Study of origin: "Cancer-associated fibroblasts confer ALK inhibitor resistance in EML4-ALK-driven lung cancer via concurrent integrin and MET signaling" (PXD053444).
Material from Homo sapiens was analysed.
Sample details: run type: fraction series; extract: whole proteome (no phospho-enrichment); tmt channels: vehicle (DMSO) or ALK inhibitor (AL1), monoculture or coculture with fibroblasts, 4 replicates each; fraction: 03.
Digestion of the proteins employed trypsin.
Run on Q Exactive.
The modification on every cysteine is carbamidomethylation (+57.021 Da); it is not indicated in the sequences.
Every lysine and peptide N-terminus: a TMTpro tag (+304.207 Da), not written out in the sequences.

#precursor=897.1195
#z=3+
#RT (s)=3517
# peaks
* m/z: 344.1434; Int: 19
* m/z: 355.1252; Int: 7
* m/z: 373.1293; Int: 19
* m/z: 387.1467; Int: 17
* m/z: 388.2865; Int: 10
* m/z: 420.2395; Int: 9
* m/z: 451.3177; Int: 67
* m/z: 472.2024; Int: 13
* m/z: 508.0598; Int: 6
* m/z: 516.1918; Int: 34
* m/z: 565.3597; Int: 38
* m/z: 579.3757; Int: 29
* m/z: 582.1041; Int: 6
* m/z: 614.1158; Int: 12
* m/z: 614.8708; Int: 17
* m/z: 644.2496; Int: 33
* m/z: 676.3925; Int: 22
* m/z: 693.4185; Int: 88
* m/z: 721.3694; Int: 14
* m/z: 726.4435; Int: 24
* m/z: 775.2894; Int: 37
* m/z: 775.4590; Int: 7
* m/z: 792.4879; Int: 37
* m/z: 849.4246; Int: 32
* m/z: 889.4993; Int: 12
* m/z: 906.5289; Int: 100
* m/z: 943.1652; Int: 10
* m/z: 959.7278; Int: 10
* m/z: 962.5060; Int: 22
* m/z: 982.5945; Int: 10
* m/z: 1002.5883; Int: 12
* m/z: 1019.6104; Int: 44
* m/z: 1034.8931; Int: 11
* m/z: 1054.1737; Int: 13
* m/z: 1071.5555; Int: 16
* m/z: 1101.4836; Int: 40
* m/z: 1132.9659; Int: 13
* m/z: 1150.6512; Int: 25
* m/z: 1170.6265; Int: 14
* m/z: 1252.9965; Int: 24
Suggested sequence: DVSDQIGNEEQVEDTFQK
Estimated confidence: 0.99
Modifications: only the fixed ones | Elemental formula: C102[13C]14H183N25[15N]4O43 | Calculated mass: 2688.3376 Da | Precursor mass error: -0.3 ppm | Bonds covered: 9 of 17 | Protein's organism: Homo sapiens | Neutral mass: 2688.337 Da | Residues the ladder does not order: V2-D4, G7-Q11, E13-T15
Identified fragments: y1 451.3177, b5 849.4246, y2 579.3757, y3 726.4435, b6 962.5060, internal VED 344.1434, internal EEQ 387.1467, y6 1071.5555, y7 1170.6265, b4 721.3694, internal QVED 472.2024, b1 420.2395